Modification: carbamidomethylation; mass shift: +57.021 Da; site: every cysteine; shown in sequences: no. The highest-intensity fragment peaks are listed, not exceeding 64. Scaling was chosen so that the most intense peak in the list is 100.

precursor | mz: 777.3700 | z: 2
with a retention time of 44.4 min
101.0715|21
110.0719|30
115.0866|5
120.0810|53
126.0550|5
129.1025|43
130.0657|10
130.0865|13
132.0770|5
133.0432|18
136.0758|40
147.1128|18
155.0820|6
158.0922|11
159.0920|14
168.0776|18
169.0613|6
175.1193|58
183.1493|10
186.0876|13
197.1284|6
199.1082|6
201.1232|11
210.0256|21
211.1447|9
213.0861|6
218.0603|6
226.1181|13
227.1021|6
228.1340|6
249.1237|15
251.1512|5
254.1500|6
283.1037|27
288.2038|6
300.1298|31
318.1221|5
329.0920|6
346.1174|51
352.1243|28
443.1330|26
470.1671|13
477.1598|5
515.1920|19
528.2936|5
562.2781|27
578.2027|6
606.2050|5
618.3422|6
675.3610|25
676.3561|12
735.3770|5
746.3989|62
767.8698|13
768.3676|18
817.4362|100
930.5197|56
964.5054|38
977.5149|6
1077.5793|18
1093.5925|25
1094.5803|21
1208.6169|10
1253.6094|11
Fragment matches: 101.0715 (a1), 133.0432 (imm(C(cam))), 136.0758 (imm(Y)), 158.0922 (a2), 168.0776 (b2-H2O), 169.0613 (b2-NH3), 175.1193 (y1), 186.0876 (b2), 228.1340 (LN internal), 283.1037 (b3-NH3), 288.2038 (y2), 300.1298 (b3), 443.1330 (b4-NH3), 562.2781 (y4), 675.3610 (y5), 746.3989 (y6), 767.8698 (parent-H2O++), 768.3676 (parent-H2O++ isotope), 817.4362 (y7), 930.5197 (y8), 1093.5925 (y9), 1253.6094 (y10)
Peptide: QGNCYLAALNCLR isolated at M+1
ID confidence: 0.90
Runners-up: -
Modifications: only the fixed ones
Formula: C64H105N21O20S2
Share of listed intensity explained: 51%
Bonds covered: 10 of 12
Protein: Nuclear pore complex protein Nup160 (NUP160, Q12769)
Position in protein: 1121-1133
Protein's organism: Homo sapiens
Neutral mass: 1552.725 Da (M+1 peak)
Order taken from the database: Q1-G2, N10-C11

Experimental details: Sample: Homo sapiens. Recorded for this sample: material: ejaculated spermatozoa. Proteolysis: trypsin. MS2 fragmentation method: HCD.